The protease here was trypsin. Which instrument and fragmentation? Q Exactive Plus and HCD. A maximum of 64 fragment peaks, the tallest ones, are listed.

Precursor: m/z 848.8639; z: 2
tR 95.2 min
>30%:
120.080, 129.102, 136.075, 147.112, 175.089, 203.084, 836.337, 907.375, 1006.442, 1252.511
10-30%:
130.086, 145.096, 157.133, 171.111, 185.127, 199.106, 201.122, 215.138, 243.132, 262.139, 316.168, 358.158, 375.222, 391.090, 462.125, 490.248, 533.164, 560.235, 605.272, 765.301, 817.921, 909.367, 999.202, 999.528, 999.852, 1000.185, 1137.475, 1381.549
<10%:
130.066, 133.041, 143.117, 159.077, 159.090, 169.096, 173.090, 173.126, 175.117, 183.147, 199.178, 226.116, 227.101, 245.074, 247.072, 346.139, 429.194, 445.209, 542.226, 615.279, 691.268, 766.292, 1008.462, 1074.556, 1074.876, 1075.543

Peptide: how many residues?
Length: 15 residues.

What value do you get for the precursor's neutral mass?
The m/z less the proton mass (1.00728), all multiplied by 2, is 1695.713 Da.

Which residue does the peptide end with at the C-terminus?
It is lysine (K).

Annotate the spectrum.
| m/z | ion |
|---|---|
| 147.112 | y1 |
| 262.139 | y2 |
| 375.222 | y3 |
| 490.248 | y4 |
| 605.272 | y5 |
| 765.301 | y6 |
| 836.337 | y7 |
| 907.375 | y8 |
| 1006.442 | y9 |
| 1137.475 | y10 |
| 1252.511 | y11 |
| 1381.549 | y12 |
| 203.084 | b2 |
| 316.168 | b3 |
| 445.209 | b4 |
| 560.235 | b5 |
| 691.268 | b6 |
| 129.102 | y1-H2O |
| 130.086 | y1-NH3 |
| 542.226 | b5-H2O |
| 175.089 | a2 |
| 143.117 | internal VA-CO |
| 157.133 | internal AL-CO |
| 171.111 | internal VA |
| 185.127 | internal AL |
| 215.138 | internal LE-CO |
| 243.132 | internal LE |
| 245.074 | internal ED |
| 247.072 | internal DM |
| 346.139 | internal DMV |
| 358.158 | internal LED |
| 391.090 | internal C(cam)DD |
| 429.194 | internal ALED |
| 462.125 | internal AC(cam)DD |
| 133.041 | immonium C(cam) |

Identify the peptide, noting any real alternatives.
MALEDMVAAC(cam)DDIDK
Assignment confidence: almost certain, 99%
Other candidates: none